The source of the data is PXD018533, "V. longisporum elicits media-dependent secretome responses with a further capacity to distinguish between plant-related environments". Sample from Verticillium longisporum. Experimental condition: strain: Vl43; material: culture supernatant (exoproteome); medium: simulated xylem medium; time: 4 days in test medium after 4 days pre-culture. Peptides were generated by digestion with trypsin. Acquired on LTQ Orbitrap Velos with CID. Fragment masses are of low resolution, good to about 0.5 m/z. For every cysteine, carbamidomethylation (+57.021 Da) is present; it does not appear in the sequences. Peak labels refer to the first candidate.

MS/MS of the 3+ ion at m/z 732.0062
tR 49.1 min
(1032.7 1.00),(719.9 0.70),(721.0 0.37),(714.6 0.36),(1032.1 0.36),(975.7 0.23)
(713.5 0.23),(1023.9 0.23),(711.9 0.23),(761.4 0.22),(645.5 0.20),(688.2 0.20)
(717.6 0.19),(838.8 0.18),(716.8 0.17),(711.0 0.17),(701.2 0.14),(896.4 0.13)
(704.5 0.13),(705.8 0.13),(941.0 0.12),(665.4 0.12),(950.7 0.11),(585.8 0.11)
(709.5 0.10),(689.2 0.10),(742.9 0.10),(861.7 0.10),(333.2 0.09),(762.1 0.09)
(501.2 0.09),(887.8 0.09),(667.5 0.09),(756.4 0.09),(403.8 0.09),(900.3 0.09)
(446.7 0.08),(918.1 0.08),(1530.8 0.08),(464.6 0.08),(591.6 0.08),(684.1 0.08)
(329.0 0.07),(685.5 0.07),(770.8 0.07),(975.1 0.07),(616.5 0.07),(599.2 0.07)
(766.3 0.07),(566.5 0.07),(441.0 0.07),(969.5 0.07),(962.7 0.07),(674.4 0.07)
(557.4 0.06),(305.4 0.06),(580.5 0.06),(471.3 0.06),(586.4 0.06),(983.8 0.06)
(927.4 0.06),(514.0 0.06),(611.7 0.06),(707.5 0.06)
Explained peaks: 566.5 -> b6 | 665.4 -> b7 +V | 333.2 -> b7^2 | 927.4 -> b9 +FD | 464.6 -> b9^2 | 585.8 -> b11^2 +EN | 716.8 -> b13^2 +FD | 838.8 -> b15^2 +DE | 918.1 -> b17^2 +GT | 1032.1 -> b19^2 +NN | 501.2 -> y5-NH3
ID: ARPAGLVFDENFDDEGTNNI
Conf.: 90%
Monoisotopic mass: 2192.9974 Da; Precursor error: -0.3 ppm; Intensity explained: 16%; Backbone bonds with an ion: 8 of 19; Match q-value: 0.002; Protein match: NLP effector protein 10 like (BN1708_006147, A0A0G4MHZ0); Location: 258-277; Order taken from the database: A1-L6, F8-D9, E10-N11, F12-D13, D14-E15, G16-T17